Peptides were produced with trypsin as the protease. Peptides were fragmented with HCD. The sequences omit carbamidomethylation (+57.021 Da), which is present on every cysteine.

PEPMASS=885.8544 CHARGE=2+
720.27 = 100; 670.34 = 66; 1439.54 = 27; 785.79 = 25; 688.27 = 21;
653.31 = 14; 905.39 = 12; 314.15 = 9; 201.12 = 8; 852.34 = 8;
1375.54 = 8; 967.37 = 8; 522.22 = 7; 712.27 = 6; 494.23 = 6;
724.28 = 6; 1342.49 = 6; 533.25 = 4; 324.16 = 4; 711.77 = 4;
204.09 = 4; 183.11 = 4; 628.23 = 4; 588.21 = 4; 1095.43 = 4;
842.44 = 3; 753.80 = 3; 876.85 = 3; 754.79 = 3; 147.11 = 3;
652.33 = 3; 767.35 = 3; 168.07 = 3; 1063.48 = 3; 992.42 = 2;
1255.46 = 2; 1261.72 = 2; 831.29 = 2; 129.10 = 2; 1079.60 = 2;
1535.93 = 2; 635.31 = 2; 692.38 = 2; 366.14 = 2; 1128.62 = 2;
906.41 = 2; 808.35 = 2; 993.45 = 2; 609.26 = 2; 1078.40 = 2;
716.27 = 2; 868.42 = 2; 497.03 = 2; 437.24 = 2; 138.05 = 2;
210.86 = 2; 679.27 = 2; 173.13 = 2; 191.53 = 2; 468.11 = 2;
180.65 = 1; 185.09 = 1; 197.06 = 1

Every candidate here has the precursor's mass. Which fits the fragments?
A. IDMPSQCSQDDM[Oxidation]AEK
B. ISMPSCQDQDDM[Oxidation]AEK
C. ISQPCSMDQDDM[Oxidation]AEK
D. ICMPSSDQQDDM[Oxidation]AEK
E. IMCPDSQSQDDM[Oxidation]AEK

B, peptide ISMPSCQDQDDM[Oxidation]AEK. Matched b and y ions stand at 5 for A, 14 for B, 8 for C, 6 for D and 5 for E.

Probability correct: 99%
Assignments:
y(1)-18 129.10
y(1) 147.11
a(2) 173.13
b(2)-18 183.11
internal PS 185.09
b(2) 201.12
b(3)-18 314.15
y(4) 494.23
internal PSCQD 588.21
y(5) 609.26
y(10)^2 628.23
y(12)-64^2 688.27
y(12)-17^2 711.77
y(12)-17^2 iso1 712.27
internal PSCQDQ 716.27
y(12)^2 720.27
y(6) 724.28
y(13)-64^2 753.80
y(13)^2 785.79
y(7) 852.34
precursor-18^2 876.85
y(8) 967.37
y(9)-17 1078.40
y(9) 1095.43
y(10) 1255.46
y(11) 1342.49
y(12)-64 1375.54
y(12) 1439.54